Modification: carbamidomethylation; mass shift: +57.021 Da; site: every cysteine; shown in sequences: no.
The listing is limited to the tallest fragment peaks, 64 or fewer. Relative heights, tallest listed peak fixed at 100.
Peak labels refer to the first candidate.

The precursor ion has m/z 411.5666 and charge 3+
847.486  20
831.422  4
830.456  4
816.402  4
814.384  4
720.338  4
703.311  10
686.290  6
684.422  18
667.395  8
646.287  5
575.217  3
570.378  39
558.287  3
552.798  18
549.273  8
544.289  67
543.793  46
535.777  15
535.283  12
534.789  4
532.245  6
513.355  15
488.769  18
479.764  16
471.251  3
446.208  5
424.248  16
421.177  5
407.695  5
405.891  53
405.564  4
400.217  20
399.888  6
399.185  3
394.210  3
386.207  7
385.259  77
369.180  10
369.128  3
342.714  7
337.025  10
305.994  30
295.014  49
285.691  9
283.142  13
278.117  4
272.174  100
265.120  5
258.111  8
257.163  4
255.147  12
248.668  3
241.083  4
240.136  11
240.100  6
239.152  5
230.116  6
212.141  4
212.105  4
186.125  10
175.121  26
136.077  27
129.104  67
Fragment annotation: 175.121 (y1+), 272.174 (y2+), 385.259 (y3+), 513.355 (y4+), 570.378 (y5+), 285.691 (y5++), 684.422 (y6+), 342.714 (y6++), 847.486 (y7+), 424.248 (y7++), 488.769 (y8++), 552.798 (y9++), 257.163 (b2+), 386.207 (b3+), 549.273 (b4+), 720.338 (b6+), 255.147 (y2-NH3+), 248.668 (y4-NH3++), 667.395 (y6-NH3+), 830.456 (y7-NH3+), 479.764 (y8-H2O++), 543.793 (y9-H2O++), 544.289 (y9-NH3++), 239.152 (b2-H2O+), 240.136 (b2-NH3+), 369.180 (b3-NH3+), 532.245 (b4-NH3+), 646.287 (b5-NH3+), 703.311 (b6-NH3+), 405.564 (precursor-H2O+++), 405.891 (precursor-NH3+++), 186.125 (int(GK)), 230.116 (int(QE-CO)), 240.100 (int(QE-H2O)), 258.111 (int(QE)), 278.117 (int(YN)), 421.177 (int(QEY)), 136.077 (imm. Y)
Suggested sequence: KQEYNGKIPR
Confidence in the match: 0.99
Other candidates: none in contention
Modified residues: none
Formula: C54H89N17O16
Explained intensity: 71%
Backbone bonds with an ion: 9 of 9
Protein match: Semaphorin-7A (SEMA7A, O75326)
Protein's organism: Homo sapiens
Neutral mass: 1231.678 Da

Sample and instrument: The material is from Homo sapiens. The digesting enzyme was trypsin. How were the ions fragmented? By HCD.